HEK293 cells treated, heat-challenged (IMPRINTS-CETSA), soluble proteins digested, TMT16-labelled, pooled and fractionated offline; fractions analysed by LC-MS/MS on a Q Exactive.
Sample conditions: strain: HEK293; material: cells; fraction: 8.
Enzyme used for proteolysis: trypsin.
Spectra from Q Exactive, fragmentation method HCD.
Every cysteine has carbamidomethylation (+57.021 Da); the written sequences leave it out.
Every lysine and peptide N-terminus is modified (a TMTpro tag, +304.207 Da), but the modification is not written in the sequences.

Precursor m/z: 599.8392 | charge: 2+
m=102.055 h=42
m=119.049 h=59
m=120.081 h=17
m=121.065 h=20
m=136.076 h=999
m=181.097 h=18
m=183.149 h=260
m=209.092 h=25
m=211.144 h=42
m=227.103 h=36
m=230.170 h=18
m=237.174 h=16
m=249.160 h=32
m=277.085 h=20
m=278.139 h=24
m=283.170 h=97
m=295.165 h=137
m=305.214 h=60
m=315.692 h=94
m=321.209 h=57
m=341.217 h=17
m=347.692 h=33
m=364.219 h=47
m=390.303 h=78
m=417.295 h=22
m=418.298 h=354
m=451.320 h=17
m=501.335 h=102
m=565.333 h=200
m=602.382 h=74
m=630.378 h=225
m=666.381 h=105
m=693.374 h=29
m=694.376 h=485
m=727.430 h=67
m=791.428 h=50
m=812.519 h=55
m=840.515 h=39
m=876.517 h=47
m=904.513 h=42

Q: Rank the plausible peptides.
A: LM[Oxidation]EPIYL (firm)

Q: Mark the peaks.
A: 102.055 Imm-E; 136.076 Imm-Y; 183.149 internal-PI-CO; 209.092 internal-EP-H2O; 211.144 internal-PI; 227.103 internal-EP; 277.085 internal-M[Oxidation]E; 295.165 y2; 305.214 whole tag; 390.303 a1; 418.298 b1; 501.335 b2-CH4SO; 565.333 b2; 630.378 b3-CH4SO; 666.381 a3; 694.376 b3; 727.430 b4-CH4SO; 791.428 b4; 840.515 b5-CH4SO; 876.517 a5; 904.513 b5

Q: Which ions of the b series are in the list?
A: b1, b2, b3, b4 and b5.